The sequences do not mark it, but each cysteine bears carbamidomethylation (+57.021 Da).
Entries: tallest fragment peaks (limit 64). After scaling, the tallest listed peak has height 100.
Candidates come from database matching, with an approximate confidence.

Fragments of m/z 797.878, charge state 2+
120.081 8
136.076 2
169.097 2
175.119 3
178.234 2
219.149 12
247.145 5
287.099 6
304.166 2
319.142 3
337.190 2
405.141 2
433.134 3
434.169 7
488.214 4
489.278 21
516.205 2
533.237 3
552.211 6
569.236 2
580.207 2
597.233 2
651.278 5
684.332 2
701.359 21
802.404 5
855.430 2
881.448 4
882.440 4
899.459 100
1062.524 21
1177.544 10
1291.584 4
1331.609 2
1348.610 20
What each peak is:
| m/z | ion |
|---|---|
| 175.119 | y1 |
| 489.278 | y5 |
| 701.359 | y7 |
| 802.404 | y8 |
| 899.459 | y9 |
| 1062.524 | y10 |
| 1177.544 | y11 |
| 1291.584 | y12 |
| 1348.610 | y13 |
| 247.145 | b2 |
| 304.166 | b3 |
| 533.237 | b5 |
| 684.332 | y7-NH3 |
| 881.448 | y9-H2O |
| 882.440 | y9-NH3 |
| 516.205 | b5-NH3 |
| 219.149 | a2 |
| 287.099 | GND internal |
| 319.142 | FGN internal |
| 434.169 | FGND internal |
| 120.081 | Imm-F |
| 136.076 | Imm-Y |
Assignment: VFGNDYPTPDGTGVR
Estimated probability: 99%
Close rivals: none in contention
Modified residues: none; Theoretical neutral mass: 1593.7423 Da; Bond coverage: 9 of 14; Species: Trichoplusia ni; Measured neutral mass: 1593.741 Da

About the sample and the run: Species listed for the study: Spodoptera frugiperda and Trichoplusia ni. Recorded for this sample: strain: High Five; material: cells; extract: tryptic peptides, high pH reversed-phase prefractionated; method: MaxQuant Andromeda peak list, HCD FTMS. Cleavage enzyme: trypsin. Charge deconvolution was applied to those fragments whose charge was readable.